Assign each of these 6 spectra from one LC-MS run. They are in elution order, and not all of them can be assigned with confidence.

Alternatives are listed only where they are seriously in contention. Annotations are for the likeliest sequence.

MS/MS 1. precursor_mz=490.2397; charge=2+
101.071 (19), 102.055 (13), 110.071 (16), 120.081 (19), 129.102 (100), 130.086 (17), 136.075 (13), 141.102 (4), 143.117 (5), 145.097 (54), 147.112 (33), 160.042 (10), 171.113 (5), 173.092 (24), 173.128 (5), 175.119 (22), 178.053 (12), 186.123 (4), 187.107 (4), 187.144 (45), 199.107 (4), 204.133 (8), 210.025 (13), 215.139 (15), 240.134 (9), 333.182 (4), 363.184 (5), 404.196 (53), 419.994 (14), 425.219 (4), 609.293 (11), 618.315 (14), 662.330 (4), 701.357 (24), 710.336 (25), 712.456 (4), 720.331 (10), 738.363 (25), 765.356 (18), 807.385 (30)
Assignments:
147.112: y1
333.182: y2
609.293: y4
710.336: y5
807.385: y6
404.196: y6^2
173.092: b2
129.102: y1-18
130.086: y1-17
145.097: a2
102.055: Imm-E
120.081: Imm-F
Possible identities:
#1 TAPTEFE[+57.0215]K (prob. 0.45)
#2 TAPTE[+57.0215]FEK (prob. 0.25)
Neutral mass: 978.465 Da

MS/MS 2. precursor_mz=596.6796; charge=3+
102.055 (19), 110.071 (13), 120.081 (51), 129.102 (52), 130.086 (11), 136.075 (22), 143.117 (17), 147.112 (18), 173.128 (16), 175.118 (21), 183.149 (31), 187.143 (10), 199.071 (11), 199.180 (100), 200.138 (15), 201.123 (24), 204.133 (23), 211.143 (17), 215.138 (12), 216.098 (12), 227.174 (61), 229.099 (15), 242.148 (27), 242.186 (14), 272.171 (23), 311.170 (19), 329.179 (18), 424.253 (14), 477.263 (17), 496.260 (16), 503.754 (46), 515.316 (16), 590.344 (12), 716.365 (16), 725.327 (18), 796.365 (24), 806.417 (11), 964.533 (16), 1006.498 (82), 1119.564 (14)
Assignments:
175.118: y1
272.171: y2
496.260: y4
725.327: y6
796.365: y7
1006.498: y9
503.754: y9^2
227.174: b2
199.180: a2
173.128: int(SI-28)
183.149: int(LP-28)
201.123: int(SI)
211.143: int(LP)
216.098: int(QS)
242.148: int(IQ)
311.170: int(IQS-18)
329.179: int(IQS)
110.071: Imm-H
Possible identities:
#1 LIIQSILPLANDSHPR via the M+1 peak (prob. 0.90)
Elemental formula: C80H135N23O23 | Cleavages seen: 7 of 15 | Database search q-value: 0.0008 | Protein: Probable importin-5 homolog (DDB_G0291650, Q54EW3) | Location: 394-409 | Neutral mass: 1787.017 Da (M+1 peak)

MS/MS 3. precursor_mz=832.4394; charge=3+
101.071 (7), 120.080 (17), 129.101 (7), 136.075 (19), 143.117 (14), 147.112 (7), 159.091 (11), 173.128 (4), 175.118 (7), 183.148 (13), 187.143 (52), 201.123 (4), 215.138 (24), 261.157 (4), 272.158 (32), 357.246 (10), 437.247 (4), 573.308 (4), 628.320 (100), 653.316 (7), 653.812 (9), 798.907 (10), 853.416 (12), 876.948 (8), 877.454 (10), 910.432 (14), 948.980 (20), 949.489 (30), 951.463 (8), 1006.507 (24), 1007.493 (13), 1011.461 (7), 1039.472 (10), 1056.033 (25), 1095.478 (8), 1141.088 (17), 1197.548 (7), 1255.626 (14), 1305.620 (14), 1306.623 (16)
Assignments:
175.118: y1
1255.626: y11
628.320: y11^2
798.907: y14^2
876.948: y16^2
948.980: y18^2
1006.507: y19^2
1056.033: y20^2
1141.088: y22^2
215.138: b2
272.158: b3
187.143: a2
877.454: y16^2 iso1
949.489: y18^2 iso1
Possible identities:
#1 TIGIVDGSGVLLDPQ[+0.9840]GLNRDEIGR (prob. 0.45)
#2 TIGIVDGSGVLLDPQGLN[+0.9840]RDEIGR (prob. 0.35)
Protein: Glutamate dehydrogenase 2 (glud2, Q54VI3) | Location: 735-758 | Neutral mass: 2494.296 Da

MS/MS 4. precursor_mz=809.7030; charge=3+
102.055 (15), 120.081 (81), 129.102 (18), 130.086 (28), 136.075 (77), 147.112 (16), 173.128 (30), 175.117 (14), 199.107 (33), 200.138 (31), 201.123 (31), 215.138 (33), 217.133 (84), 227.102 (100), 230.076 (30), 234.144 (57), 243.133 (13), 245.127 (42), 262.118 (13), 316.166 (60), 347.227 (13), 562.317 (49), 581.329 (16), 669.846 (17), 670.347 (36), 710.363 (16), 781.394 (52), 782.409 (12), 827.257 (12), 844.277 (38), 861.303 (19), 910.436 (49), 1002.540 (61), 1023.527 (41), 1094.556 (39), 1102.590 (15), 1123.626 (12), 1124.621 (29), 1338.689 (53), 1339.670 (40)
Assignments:
147.112: y1
234.144: y2
347.227: y3
581.329: y5
710.363: y6
781.394: y7
910.436: y8
1023.527: y9
1094.556: y10
1338.689: y12
669.846: y12^2
230.076: b2
861.303: b7
129.102: y1-18
130.086: y1-17
844.277: b7-17
316.166: int(PFA)
102.055: Imm-E
120.081: Imm-F
670.347: y12^2 iso1
Possible identities:
#1 DNNNQM[+15.9949]QPEPFALEAESFISK via the M+2 peak (prob. 0.90)
Elemental formula: C104H157N27O38S | Cleavages seen: 12 of 20 | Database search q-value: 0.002 | Protein: RING finger protein 17 (snd1, Q54WH0) | Location: 231-251 | Neutral mass: 2426.087 Da (M+2 peak)

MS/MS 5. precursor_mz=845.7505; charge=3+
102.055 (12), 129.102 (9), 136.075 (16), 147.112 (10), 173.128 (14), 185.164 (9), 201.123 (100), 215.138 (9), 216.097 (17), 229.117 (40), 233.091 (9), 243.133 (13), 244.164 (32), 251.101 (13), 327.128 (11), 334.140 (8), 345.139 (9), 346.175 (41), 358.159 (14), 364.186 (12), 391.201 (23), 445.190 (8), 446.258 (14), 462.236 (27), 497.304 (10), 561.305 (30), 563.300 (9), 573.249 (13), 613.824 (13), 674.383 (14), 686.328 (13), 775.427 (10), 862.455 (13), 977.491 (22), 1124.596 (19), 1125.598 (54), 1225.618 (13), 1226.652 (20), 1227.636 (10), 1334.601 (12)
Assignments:
147.112: y1
244.164: y2
391.201: y3
462.236: y4
561.305: y5
674.383: y6
775.427: y7
862.455: y8
977.491: y9
1334.601: y12
229.117: b2
358.159: b3
445.190: b4
573.249: b5
686.328: b6
129.102: y1-18
497.304: y5-64
201.123: a2
215.138: int(TI)
216.097: int(SQ)
243.133: int(IE)
327.128: int(ESQ-18)
345.139: int(ESQ)
102.055: Imm-E
Possible identities:
#1 DIESQLASLEINNEDSTIVAM[+15.9949]PK via the M+2 peak (prob. 0.99)
Elemental formula: C106H177N27O42S | Cleavages seen: 15 of 22 | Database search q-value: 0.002 | Protein: RING finger protein 17 (snd1, Q54WH0) | Location: 711-733 | Neutral mass: 2534.230 Da (M+2 peak)

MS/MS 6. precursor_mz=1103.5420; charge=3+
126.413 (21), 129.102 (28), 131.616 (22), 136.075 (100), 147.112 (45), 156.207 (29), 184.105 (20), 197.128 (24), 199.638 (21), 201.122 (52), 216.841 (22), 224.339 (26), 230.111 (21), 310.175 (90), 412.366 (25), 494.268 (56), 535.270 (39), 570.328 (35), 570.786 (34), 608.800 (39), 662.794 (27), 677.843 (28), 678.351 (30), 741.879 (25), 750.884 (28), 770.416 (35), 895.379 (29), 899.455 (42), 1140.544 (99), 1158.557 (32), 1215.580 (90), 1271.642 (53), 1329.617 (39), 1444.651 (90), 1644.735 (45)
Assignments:
147.112: y1
310.175: y2
570.328: y4
1215.580: y10
1329.617: y11
1444.651: y12
494.268: b5
770.416: b7
899.455: b8
1158.557: b11
1271.642: b12
750.884: b15^2
129.102: y1-18
535.270: b10-18^2
1140.544: b11-18
570.786: b11-18^2
677.843: b13-18^2
741.879: b15-18^2
201.122: int(SI)
230.111: int(TAG)
136.075: Imm-Y
678.351: b13-18^2 iso1
Possible identities:
#1 VSAHVLYETSALTAGYSIDNPTNFADFIYK via the M+1 peak (prob. 0.90)
Elemental formula: C152H223N35O48 | Cleavages seen: 12 of 29 | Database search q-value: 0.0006 | Protein: Endoplasmin homolog (grp94, Q9NKX1) | Location: 689-718 | Neutral mass: 3307.604 Da (M+1 peak)

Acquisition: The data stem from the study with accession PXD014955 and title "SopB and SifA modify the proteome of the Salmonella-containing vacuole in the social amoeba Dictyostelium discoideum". The study's record names Dictyostelium discoideum and Salmonella enterica subsp. enterica serovar Typhimurium str. 14028S. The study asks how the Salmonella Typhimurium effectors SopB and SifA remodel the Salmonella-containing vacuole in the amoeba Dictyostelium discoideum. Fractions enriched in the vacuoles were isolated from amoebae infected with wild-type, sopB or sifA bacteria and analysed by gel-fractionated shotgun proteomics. Experimental condition: fraction: gel slice 3. Digestion protease: trypsin. MS/MS on Q Exactive, fragmentation by HCD.